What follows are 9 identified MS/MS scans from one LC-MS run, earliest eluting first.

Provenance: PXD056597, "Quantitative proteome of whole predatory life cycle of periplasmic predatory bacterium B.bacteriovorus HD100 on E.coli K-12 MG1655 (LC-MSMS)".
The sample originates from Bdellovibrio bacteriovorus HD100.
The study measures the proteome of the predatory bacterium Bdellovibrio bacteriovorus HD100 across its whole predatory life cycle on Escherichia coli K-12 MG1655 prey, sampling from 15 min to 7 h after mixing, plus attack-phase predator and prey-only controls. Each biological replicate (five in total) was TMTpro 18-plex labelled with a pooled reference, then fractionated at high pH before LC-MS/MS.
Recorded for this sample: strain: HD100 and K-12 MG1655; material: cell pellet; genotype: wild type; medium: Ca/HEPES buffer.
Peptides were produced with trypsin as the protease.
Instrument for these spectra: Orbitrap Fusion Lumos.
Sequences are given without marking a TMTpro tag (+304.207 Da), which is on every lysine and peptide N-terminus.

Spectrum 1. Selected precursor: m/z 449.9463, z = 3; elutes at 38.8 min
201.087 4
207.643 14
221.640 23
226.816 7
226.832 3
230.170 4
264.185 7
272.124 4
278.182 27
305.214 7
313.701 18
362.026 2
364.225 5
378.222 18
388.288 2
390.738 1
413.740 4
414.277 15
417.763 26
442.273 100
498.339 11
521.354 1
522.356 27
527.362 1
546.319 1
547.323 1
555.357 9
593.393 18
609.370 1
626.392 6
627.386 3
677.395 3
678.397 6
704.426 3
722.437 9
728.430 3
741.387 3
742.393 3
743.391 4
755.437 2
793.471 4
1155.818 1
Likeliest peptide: HLAEAAK
Certainty: confident, 99%
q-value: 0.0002; Protein's organism: Bdellovibrio bacteriovorus
Fragment annotation: 201.087: internal AE, 221.640: b1^2, 272.124: internal AEA, 278.182: b2^2, 305.214: tag ion, 313.701: b3^2, 378.222: b4^2, 413.740: b5^2, 414.277: a1, 442.273: b1, 522.356: y2, 527.362: a2, 555.357: b2, 593.393: y3, 626.392: b3, 704.426: y4-H2O, 722.437: y4, 755.437: b4, 793.471: y5

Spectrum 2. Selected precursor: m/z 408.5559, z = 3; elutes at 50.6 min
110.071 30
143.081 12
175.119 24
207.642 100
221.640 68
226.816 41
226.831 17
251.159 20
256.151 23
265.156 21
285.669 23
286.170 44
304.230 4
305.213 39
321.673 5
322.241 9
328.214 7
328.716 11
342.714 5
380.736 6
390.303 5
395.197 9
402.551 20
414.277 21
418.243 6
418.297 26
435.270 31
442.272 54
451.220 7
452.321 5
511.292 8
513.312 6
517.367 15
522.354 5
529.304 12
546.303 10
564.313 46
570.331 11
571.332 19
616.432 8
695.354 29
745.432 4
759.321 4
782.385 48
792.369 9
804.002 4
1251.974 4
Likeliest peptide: HSMEFLR
Certainty: confident, 99%
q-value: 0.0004; Protein's organism: Bdellovibrio bacteriovorus
Fragment annotation: 110.071: H immonium, 175.119: y1, 221.640: b1^2, 256.151: b2-H2O^2, 265.156: b2^2, 305.213: tag ion, 321.673: b3-H2O^2, 395.197: b4^2, 402.551: precursor-H2O^3, 414.277: a1, 418.243: y3-NH3, 435.270: y3, 442.272: b1, 511.292: b2-H2O, 529.304: b2, 546.303: y4-H2O, 564.313: y4, 695.354: y5, 782.385: y6

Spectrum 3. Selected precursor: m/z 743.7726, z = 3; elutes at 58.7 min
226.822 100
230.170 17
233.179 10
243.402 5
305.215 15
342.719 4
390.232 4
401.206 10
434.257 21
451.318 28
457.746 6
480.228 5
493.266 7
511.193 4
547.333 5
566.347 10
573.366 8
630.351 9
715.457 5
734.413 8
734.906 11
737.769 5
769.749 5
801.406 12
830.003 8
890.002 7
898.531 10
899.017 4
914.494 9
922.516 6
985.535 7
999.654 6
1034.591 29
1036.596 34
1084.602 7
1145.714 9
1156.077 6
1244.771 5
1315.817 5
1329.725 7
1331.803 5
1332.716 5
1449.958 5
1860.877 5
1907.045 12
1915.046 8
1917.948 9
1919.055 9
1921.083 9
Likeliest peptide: EHTEIAVFKDK
Certainty: confident, 99%
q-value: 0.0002; Protein's organism: Bdellovibrio bacteriovorus
Fragment annotation: 305.215: tag ion, 401.206: b4^2, 434.257: b1, 451.318: y1, 457.746: b5^2, 493.266: b6^2, 566.347: y2, 573.366: y4^2, 737.769: precursor-H2O^3, 801.406: b4, 830.003: y9^2, 890.002: b10^2, 898.531: y10^2, 914.494: b5, 985.535: b6, 1084.602: b7, 1145.714: y4, 1244.771: y5, 1315.817: y6

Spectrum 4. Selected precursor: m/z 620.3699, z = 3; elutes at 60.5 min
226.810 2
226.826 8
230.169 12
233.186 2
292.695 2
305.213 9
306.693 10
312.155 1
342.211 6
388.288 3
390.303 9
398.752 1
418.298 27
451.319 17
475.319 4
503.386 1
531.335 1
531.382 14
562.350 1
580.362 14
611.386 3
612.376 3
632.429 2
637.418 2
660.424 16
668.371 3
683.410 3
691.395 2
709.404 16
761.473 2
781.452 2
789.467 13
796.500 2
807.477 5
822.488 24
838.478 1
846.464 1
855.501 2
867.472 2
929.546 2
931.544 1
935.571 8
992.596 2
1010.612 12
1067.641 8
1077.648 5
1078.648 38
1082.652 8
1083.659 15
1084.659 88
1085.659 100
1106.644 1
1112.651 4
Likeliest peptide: GLHALPVDDSVK
Certainty: probable, 90%
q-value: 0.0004; Protein's organism: Bdellovibrio bacteriovorus
Fragment annotation: 305.213: tag ion, 306.693: b3^2, 342.211: b4^2, 398.752: b5^2, 451.319: y1, 475.319: b2, 612.376: b3, 637.418: y3, 683.410: b4, 796.500: b5, 867.472: y5

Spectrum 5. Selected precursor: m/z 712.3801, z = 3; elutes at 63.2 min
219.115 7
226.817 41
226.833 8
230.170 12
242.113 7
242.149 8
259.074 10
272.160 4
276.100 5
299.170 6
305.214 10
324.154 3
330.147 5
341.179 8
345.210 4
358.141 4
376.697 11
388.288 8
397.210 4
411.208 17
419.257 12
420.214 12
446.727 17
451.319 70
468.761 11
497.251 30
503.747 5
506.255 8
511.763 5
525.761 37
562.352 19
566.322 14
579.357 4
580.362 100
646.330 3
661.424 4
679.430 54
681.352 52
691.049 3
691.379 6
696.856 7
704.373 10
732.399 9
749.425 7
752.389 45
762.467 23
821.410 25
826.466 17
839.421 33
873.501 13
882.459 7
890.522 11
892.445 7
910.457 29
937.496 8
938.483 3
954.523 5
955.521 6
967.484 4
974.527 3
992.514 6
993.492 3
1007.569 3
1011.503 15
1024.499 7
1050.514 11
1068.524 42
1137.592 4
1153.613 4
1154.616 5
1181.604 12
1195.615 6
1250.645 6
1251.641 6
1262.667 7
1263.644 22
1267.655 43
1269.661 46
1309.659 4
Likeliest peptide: NFDASATGLQM[+15.9949]VEK
Certainty: confident, 99%
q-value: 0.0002; Protein's organism: Bdellovibrio bacteriovorus
Fragment annotation: 242.149: internal LQ, 272.160: internal TGL, 276.100: internal QM[+15.9949], 299.170: internal GLQ, 305.214: tag ion, 419.257: b1, 451.319: y1, 468.761: y5-H2O^2, 562.352: y2-H2O, 566.322: b2, 580.362: y2, 661.424: y3-H2O, 679.430: y3, 681.352: b3, 691.049: precursor-CH4SO^3, 691.379: precursor-CH4SO^3 iso1, 752.389: b4, 762.467: y4-CH4SO, 821.410: b5-H2O, 826.466: y4, 839.421: b5, 882.459: a6, 890.522: y5-CH4SO, 892.445: b6-H2O, 910.457: b6, 937.496: y5-NH3, 954.523: y5, 955.521: y5 iso1, 993.492: b7-H2O, 1011.503: b7, 1050.514: b8-H2O, 1068.524: b8, 1153.613: a9, 1154.616: a9 iso1, 1181.604: b9, 1309.659: b10

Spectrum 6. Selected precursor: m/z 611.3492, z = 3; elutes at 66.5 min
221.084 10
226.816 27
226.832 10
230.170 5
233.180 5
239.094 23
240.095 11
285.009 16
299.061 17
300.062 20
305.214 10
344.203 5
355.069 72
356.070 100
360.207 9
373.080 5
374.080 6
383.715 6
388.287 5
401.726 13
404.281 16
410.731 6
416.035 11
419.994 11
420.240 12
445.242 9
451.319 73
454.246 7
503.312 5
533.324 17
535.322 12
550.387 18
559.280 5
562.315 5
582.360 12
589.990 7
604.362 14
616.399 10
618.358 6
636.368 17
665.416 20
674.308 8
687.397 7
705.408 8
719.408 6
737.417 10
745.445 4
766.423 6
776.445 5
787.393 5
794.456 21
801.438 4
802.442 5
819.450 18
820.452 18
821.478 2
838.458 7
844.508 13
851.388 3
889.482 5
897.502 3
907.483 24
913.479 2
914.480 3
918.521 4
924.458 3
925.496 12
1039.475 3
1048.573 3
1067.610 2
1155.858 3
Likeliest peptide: VMTTTSIEDVK
Certainty: confident, 99%
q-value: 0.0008; Protein's organism: Bdellovibrio bacteriovorus
Fragment annotation: 305.214: tag ion, 404.281: b1, 451.319: y1, 535.322: b2, 550.387: y2, 618.358: b3-H2O, 636.368: b3, 665.416: y3, 719.408: b4-H2O, 737.417: b4, 776.445: y4-H2O, 794.456: y4, 820.452: b5-H2O, 838.458: b5, 897.502: a6, 907.483: b6-H2O, 925.496: b6
Probably co-isolated: DIATNVEWM[+15.9949]K/3 at m/z 611.00, with 533.324: b2, 604.362: b3, 705.408: b4, 819.450: b5, 913.479: y4, 918.521: b6

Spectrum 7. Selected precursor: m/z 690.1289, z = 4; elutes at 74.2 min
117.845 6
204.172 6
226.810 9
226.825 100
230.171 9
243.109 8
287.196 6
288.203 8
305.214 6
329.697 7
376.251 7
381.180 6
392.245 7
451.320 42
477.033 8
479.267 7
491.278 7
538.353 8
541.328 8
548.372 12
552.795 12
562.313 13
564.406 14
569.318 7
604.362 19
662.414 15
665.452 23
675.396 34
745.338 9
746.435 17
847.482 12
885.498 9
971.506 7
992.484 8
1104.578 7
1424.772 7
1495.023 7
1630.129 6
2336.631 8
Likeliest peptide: AEGLATQEALNQSGVSTMTLK
Certainty: probable, 90%
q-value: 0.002; Protein's organism: Bdellovibrio bacteriovorus
Fragment annotation: 305.214: tag ion, 376.251: b1, 451.320: y1, 562.313: b3, 564.406: y2, 665.452: y3, 675.396: b4, 746.435: b5, 847.482: b6, 1104.578: b8

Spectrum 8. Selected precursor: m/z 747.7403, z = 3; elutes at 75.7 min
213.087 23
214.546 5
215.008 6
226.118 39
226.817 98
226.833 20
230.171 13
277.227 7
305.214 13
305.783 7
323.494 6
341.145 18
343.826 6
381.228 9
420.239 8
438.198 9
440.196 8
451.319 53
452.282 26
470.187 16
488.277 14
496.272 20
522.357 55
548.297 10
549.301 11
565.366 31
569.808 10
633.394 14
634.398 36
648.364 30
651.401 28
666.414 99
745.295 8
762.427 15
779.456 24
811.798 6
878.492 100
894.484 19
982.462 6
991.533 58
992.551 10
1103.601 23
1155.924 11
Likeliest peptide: FITPDPQFPDQEAK
Certainty: confident, 99%
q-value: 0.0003; Protein's organism: Bdellovibrio bacteriovorus
Fragment annotation: 213.087: internal PD, 226.118: internal PQ, 305.214: tag ion, 341.145: internal DPQ, 381.228: y4-H2O^2, 438.198: internal PDPQ, 451.319: y1, 452.282: b1, 470.187: internal PDQE, 496.272: y6^2, 522.357: y2, 565.366: b2, 569.808: y7^2, 633.394: y3-H2O, 651.401: y3, 666.414: b3, 762.427: y4-NH3, 779.456: y4, 878.492: b5, 894.484: y5, 991.533: y6, 1103.601: b7

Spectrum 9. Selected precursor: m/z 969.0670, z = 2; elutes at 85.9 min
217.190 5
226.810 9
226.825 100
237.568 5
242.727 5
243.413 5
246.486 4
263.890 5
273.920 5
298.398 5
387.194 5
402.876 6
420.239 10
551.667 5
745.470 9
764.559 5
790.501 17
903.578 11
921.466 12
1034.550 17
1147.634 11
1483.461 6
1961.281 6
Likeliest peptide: DQMIEILPLEK
Certainty: probable, 90%
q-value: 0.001; Protein's organism: Bdellovibrio bacteriovorus
Fragment annotation: 420.239: b1, 790.501: y4, 903.578: y5, 921.466: b5, 1034.550: b6, 1147.634: b7